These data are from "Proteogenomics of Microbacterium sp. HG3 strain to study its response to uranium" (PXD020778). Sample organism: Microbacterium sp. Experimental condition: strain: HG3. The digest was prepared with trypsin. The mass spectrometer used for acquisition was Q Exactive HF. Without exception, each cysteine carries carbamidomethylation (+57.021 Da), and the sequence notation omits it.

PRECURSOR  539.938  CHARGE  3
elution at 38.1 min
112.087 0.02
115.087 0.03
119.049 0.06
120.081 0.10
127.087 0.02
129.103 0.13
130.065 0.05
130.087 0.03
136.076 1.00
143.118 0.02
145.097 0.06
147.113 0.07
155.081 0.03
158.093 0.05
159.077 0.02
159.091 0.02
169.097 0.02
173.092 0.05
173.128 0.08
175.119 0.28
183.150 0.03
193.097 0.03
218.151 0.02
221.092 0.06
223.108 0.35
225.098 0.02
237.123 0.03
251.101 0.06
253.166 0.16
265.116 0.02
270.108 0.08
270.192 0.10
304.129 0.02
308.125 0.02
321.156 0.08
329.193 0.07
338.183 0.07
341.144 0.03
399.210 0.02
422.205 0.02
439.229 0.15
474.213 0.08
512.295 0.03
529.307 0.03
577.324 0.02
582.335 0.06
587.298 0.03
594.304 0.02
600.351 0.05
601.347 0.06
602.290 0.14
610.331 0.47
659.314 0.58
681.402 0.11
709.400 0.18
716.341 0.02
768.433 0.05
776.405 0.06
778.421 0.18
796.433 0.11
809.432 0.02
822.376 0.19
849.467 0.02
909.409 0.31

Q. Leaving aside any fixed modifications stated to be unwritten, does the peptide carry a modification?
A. No, nothing to report.

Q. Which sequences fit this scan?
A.
1) LRPGDAVSYGYTYR	very high

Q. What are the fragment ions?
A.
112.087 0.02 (immonium R-NH3)
115.087 0.03 (n/a)
119.049 0.06 (n/a)
120.081 0.10 (n/a)
127.087 0.02 (b(2)-NH3++)
129.103 0.13 (n/a)
130.065 0.05 (n/a)
130.087 0.03 (n/a)
136.076 1.00 (immonium Y)
143.118 0.02 (n/a)
145.097 0.06 (n/a)
147.113 0.07 (n/a)
155.081 0.03 (int. PG)
158.093 0.05 (y(1)-NH3)
159.077 0.02 (n/a)
159.091 0.02 (n/a)
169.097 0.02 (n/a)
173.092 0.05 (n/a)
173.128 0.08 (n/a)
175.119 0.28 (y(1))
183.150 0.03 (n/a)
193.097 0.03 (int. YG-CO)
218.151 0.02 (n/a)
221.092 0.06 (int. YG)
223.108 0.35 (int. SY-CO)
225.098 0.02 (n/a)
237.123 0.03 (int. YT-CO)
251.101 0.06 (int. SY)
253.166 0.16 (b(2)-NH3)
265.116 0.02 (int. YT)
270.108 0.08 (int. PGD)
270.192 0.10 (b(2))
304.129 0.02 (n/a)
308.125 0.02 (int. SYG)
321.156 0.08 (y(2)-NH3)
329.193 0.07 (n/a)
338.183 0.07 (y(2))
341.144 0.03 (int. PGDA)
399.210 0.02 (n/a)
422.205 0.02 (y(3)-NH3)
439.229 0.15 (y(3))
474.213 0.08 (n/a)
512.295 0.03 (n/a)
529.307 0.03 (n/a)
577.324 0.02 (n/a)
582.335 0.06 (a(6))
587.298 0.03 (n/a)
594.304 0.02 (n/a)
600.351 0.05 (n/a)
601.347 0.06 (n/a)
602.290 0.14 (y(4))
610.331 0.47 (b(6))
659.314 0.58 (y(5))
681.402 0.11 (a(7))
709.400 0.18 (b(7))
716.341 0.02 (n/a)
768.433 0.05 (a(8))
776.405 0.06 (n/a)
778.421 0.18 (b(8)-H2O)
796.433 0.11 (b(8))
809.432 0.02 (n/a)
822.376 0.19 (y(6))
849.467 0.02 (n/a)
909.409 0.31 (y(7))

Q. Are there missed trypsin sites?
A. None present.